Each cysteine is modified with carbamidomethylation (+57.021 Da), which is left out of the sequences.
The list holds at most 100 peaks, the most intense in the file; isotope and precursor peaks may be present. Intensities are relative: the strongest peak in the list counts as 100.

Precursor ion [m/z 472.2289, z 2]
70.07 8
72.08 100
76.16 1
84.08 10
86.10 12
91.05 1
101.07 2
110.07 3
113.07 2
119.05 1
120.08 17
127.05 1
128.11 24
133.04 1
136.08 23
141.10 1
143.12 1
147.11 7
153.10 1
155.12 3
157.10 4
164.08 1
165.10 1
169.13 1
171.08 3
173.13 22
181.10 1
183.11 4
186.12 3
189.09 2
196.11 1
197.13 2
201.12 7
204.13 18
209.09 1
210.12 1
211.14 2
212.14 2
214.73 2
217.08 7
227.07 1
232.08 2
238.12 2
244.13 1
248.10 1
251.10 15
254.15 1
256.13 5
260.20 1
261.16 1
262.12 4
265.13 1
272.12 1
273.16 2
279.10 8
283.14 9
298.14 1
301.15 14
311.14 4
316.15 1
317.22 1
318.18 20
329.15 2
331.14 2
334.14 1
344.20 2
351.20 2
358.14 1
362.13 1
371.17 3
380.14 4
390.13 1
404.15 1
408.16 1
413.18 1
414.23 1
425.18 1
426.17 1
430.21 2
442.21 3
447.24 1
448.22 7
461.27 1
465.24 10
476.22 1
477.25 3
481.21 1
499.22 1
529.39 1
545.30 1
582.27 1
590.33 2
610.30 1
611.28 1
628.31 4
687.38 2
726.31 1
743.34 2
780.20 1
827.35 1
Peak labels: 147.11 -> y1 +K | 204.13 -> y2 +G | 318.18 -> y3 +N | 465.24 -> y4 +F | 628.31 -> y5 +Y | 743.34 -> y6 +D | 201.12 -> b2 +VT | 316.15 -> b3 +D | 186.12 -> y2-H2O | 301.15 -> y3-NH3 | 447.24 -> y4-H2O | 448.22 -> y4-NH3 | 611.28 -> y5-NH3 | 726.31 -> y6-NH3 | 827.35 -> y7-NH3 | 183.11 -> b2-H2O | 298.14 -> b3-H2O | 173.13 -> a2 | 189.09 -> internal TD-CO | 217.08 -> internal TD | 251.10 -> internal DY-CO | 262.12 -> internal FN | 279.10 -> internal DY | 283.14 -> internal YF-CO | 311.14 -> internal YF | 362.13 -> internal TDY-H2O | 380.14 -> internal TDY | 425.18 -> internal YFN | 426.17 -> internal DYF | 72.08 -> Imm-V | 84.08 -> Imm-K-NH3 | 120.08 -> Imm-F | 136.08 -> Imm-Y
Suggested sequence: VTDYFNGK (confident, 99%)
Molecular formula: C43H62N10O14; Monoisotopic mass: 942.4447 Da; Mass error: -1.5 ppm; Termini: one end was not made by the enzyme; Residues the ladder does not order: V1-T2

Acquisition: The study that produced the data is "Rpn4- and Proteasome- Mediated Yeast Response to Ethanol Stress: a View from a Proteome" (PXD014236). The biological material was derived from Saccharomyces cerevisiae. Experimental condition: medium: YPD. Digestion was done with trypsin. For these measurements the instrument was Q Exactive HF.